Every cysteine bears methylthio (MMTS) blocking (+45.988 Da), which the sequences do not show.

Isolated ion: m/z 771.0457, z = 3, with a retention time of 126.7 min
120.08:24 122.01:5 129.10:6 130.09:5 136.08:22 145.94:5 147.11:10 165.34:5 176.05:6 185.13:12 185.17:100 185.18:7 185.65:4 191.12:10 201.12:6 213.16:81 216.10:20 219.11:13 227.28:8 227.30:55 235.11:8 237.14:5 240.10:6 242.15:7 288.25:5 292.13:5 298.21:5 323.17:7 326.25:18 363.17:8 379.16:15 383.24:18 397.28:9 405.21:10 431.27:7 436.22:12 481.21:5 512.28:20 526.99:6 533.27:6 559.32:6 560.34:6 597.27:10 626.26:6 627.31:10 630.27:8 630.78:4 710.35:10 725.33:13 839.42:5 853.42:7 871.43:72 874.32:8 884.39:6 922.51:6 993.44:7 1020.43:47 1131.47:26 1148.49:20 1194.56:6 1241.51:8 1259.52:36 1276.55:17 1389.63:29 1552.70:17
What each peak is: 147.11: y1; 383.24: y3; 512.28: y4; 627.31: y5; 871.43: y7; 436.22: y7(2+); 1020.43: y8; 1148.49: y9; 1276.55: y10; 1389.63: y11; 1552.70: y12; 884.39: y14(2+); 993.44: y16(2+); 213.16: b2; 326.25: b3; 397.28: b4; 922.51: b8; 129.10: y1-H2O; 130.09: y1-NH3; 853.42: y7-H2O; 1131.47: y9-NH3; 1259.52: y10-NH3; 630.27: y10-NH3(2+); 185.17: a2; 185.13: internal IA; 191.12: internal AF-CO; 216.10: internal SQ; 219.11: internal AF; 235.11: internal FS; 237.14: internal HV; 242.15: internal LQ; 292.13: internal QY; 298.21: internal LIA; 363.17: internal FSQ; 379.16: internal SQY; 405.21: internal QYL; 481.21: internal DEHV; 533.27: internal QYLQ; 626.26: internal PFDEH; 725.33: internal PFDEHV; 120.08: F immonium; 136.08: Y immonium
Proposed sequence: VLIAFSQYLQQCPFDEHVK [very strong]
Modifications: only the fixed ones
Elemental formula: C106H159N25O29S2
Backbone bonds with an ion: 14 of 18
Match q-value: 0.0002
Protein: Albumin (ALB, P02769)
Position in protein: 47-65
Specificity: one end was not made by the enzyme

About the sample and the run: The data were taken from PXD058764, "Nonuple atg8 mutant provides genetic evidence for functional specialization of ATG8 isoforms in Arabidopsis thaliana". The origin of the sample is Arabidopsis thaliana. Conditions of this sample: strain: Col-0; material: seedlings, 7-day-old; extract: streptavidin pull-down of biotinylated proteins, on-bead trypsin digest. Peptides were produced with trypsin as the protease. Instrument = Orbitrap Exploris 480; fragmentation = HCD.